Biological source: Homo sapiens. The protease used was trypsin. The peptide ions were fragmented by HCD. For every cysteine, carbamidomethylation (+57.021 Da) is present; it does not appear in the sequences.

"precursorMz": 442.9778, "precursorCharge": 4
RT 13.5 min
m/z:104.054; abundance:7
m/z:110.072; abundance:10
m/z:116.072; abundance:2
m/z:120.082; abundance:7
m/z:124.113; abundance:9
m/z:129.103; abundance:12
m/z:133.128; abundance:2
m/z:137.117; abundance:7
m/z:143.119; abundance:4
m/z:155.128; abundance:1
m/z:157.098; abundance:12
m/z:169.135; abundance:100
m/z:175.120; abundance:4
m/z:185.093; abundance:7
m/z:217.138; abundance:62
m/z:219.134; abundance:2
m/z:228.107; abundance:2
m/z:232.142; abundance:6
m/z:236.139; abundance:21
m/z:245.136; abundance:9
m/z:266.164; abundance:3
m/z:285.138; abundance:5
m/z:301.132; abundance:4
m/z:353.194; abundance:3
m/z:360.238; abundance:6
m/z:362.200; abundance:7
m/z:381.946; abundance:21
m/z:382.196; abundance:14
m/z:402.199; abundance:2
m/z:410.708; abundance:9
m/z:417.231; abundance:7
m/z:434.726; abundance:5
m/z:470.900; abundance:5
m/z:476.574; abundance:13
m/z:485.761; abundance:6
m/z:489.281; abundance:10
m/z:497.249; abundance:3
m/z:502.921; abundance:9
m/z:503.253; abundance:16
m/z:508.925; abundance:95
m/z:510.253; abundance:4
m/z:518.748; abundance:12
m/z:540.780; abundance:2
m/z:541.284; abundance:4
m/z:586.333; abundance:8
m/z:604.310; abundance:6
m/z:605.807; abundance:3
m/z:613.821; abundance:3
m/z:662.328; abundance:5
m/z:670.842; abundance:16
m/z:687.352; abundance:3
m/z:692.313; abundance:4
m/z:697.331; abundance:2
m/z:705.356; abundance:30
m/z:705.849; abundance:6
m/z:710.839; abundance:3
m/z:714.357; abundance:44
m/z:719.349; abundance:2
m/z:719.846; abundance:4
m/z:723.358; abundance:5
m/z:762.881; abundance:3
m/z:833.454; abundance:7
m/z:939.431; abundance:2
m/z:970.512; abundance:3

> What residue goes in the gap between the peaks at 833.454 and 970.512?
Here the gap is 137.058, a match for histidine (H) with its residue mass of 137.059.

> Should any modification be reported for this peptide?
The answer is no.

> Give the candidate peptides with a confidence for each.
LMPSNQQHKTDEKGR, 99%

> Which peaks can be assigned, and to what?
104.054 imm M, 110.072 imm H, 157.098 PS-CO internal, 175.120 y1, 185.093 PS internal, 217.138 a2, 232.142 y2, 236.139 y4-H2O++, 245.136 b2, 266.164 HK internal, 360.238 y3, 381.946 y13++++, 382.196 y13++++ isotope, 417.231 y7++, 476.574 y12+++, 485.761 y8++, 489.281 y4, 508.925 y13+++, 540.780 y9-H2O++, 604.310 y5, 613.821 y10++, 662.328 y11-NH3++, 670.842 y11++, 687.352 y6-H2O, 692.313 PSNQQH internal, 705.356 y6, 705.849 y12-NH3++, 714.357 y12++, 762.881 y13++, 833.454 y7, 970.512 y8